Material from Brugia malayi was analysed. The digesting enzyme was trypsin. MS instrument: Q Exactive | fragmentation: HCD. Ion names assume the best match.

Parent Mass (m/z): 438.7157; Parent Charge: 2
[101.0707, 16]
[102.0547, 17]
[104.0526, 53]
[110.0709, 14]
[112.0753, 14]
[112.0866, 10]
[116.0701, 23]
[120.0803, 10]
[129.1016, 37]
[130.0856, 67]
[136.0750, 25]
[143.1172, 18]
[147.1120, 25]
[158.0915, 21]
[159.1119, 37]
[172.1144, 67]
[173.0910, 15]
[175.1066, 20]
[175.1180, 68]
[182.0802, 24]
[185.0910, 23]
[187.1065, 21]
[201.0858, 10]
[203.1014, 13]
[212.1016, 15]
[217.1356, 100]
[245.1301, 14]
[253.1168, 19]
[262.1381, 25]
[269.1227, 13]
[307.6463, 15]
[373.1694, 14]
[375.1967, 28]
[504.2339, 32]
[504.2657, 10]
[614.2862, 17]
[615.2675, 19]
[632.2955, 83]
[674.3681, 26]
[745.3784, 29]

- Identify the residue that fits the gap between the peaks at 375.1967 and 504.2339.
  A gap of 129.0372 fits glutamate (E), residue mass 129.0426.

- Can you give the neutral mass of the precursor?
  875.417 Da, found by subtracting 1.00728 from the m/z and multiplying the difference by 2.

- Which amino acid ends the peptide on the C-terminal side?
  It is arginine (R).

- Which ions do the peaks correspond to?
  {"217.1356": "a2", "632.2955": "y5", "175.1180": "y1", "104.0526": "imm M", "504.2339": "y4", "745.3784": "y6", "375.1967": "y3", "158.0915": "y1-NH3", "615.2675": "y5-NH3", "102.0547": "imm E", "614.2862": "y5-H2O", "101.0707": "imm Q", "173.0910": "int(EA-CO)", "307.6463": "y5-H2O++", "245.1301": "b2", "201.0858": "int(EA)", "112.0866": "imm R-NH3"}

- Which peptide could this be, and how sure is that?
    MLQEAER - 99%

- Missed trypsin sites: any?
  No site was missed.

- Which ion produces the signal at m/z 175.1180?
  The signal at m/z 175.1180 corresponds to y1, namely the last residue (R), charge 1+.

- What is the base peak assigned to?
  m/z 217.1356 is labelled a2, which refers to the first 2 residues (ML), charge 1+, minus CO.